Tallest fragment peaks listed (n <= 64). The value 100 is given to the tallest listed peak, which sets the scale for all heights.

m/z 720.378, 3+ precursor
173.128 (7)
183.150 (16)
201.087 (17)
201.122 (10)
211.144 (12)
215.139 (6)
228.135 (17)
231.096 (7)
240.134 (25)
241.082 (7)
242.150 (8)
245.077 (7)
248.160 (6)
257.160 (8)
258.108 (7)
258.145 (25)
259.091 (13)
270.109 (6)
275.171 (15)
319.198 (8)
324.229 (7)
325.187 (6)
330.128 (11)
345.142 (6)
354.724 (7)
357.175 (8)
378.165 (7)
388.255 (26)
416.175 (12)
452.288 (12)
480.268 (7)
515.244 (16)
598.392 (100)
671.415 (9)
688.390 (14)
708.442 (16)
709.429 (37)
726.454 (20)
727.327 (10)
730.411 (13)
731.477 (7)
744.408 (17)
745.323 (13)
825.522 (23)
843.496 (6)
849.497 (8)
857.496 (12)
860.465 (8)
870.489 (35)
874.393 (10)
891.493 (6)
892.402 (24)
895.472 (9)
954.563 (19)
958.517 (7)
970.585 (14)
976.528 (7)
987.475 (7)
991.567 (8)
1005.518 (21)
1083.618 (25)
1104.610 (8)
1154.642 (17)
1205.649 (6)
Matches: {"ASEQVTEFLAEEVQPILQK": 0.99}
Intensity explained: 67%
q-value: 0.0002
Taxon: Psylliodes chrysocephalus
Observed mass: 2158.112 Da
Order not fixed by the main ion series: A1-Q4, T6-E7, P15-I16, Q18-K19
Assignments:
173.128  internal VT-CO
183.150  internal PI-CO
201.087  internal AE
201.122  internal VT
211.144  internal PI
228.135  internal QV
231.096  internal TE
241.082  internal EE-H2O
242.150  internal LQ
257.160  y2-H2O
258.108  internal EQ
258.145  y2-NH3
259.091  internal EE
270.109  b3-H2O
275.171  y2
324.229  internal PIL
325.187  internal VQP
330.128  internal AEE
345.142  internal SEQ
357.175  internal EQV
378.165  internal TEF
388.255  y3
416.175  b4
452.288  internal QPIL
515.244  b5
598.392  y5
709.429  y6-NH3
726.454  y6
727.327  b7-H2O
745.323  b7
825.522  y7
874.393  b8-H2O
892.402  b8
954.563  y8
987.475  b9-H2O
1083.618  y9
1154.642  y10

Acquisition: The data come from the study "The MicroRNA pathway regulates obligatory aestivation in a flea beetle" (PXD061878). Organism(s): Psylliodes chrysocephalus. Sample conditions: material: whole body, adult females (pool of 4). The peptides result from digestion with trypsin. Instrument: Q Exactive; fragmentation: HCD.